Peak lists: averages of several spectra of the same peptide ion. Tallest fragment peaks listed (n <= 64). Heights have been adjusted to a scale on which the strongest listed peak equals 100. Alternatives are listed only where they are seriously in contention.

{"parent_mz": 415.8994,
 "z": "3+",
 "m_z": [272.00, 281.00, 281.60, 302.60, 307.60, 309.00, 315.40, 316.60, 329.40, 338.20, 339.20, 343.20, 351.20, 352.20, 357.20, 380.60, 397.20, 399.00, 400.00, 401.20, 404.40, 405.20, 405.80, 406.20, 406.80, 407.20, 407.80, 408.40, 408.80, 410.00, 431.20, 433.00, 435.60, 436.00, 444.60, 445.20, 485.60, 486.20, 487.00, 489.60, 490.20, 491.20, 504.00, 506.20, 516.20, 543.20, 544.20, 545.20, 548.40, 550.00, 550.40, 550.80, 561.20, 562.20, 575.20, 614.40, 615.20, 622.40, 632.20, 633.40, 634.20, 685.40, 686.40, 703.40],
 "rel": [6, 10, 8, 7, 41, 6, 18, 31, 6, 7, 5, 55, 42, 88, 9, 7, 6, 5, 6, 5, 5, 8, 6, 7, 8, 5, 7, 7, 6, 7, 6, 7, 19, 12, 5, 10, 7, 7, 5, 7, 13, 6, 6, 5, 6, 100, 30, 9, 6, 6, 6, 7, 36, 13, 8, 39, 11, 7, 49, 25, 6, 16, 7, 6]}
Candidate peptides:
#1 KVDFAAAGEPLK (99%)
Modified residues: none | Monoisotopic mass: 1244.6765 Da | Share of listed intensity explained: 59% | Backbone bonds with an ion: 6 of 11 | Order not shown by the fragments: K1-F4, P10-K12
Annotation:
ion	m/z
y5	543.20
b7(2+)	352.20
b3 or y7(2+)	343.20
b6	632.20
y6(2+)	307.60
y6	614.40
b5	561.20
b6(2+)	316.60
y5 M+1	544.20
y7	685.40
b5 M+1	562.20
b4	490.20
b9(2+)	445.20
b5(2+)	281.00
y3	357.20
y7 M+1	686.40
y4	486.20
b7	703.40

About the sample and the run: The analysed material came from Danio rerio. Method used for fragmentation: CID. MS2 resolution: low (0.5 m/z tolerance).